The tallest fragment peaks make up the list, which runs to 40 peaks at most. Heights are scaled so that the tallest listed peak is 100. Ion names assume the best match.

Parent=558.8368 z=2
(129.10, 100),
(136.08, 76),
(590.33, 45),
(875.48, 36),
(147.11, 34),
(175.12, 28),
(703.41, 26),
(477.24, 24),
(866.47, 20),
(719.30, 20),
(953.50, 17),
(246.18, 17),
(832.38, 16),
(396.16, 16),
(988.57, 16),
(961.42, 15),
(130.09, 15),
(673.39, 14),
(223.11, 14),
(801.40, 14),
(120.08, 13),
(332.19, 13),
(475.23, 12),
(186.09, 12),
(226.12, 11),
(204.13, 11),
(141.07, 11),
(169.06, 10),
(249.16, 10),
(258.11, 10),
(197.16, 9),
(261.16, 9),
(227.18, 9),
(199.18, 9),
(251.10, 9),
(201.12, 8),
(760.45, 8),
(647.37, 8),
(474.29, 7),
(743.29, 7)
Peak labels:
147.11,y1 +K
647.37,y6
760.45,y7 +L
875.48,y8 +D
988.57,y9 +I
129.10,y1-H2O
130.09,y1-NH3
201.12,y2-NH3
Possible sequences:
- KIDLSTQLAK (99%)
Modified residues: none | Formula: C49H89N13O16 | Calculated mass: 1115.6550 Da | Matched intensity: 30% | Bond coverage: 5 of 9 | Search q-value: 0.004 | Stretches of unproven order: S5-A9

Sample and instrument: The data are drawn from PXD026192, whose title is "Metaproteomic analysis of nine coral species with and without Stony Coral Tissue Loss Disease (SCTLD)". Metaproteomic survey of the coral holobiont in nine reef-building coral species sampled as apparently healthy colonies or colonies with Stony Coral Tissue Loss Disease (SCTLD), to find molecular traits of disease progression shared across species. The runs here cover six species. Sample details: organism: Pseudodiploria clivosa; material: coral nubbin (tissue with skeleton). The digesting enzyme was trypsin. Measured on Orbitrap Fusion Lumos.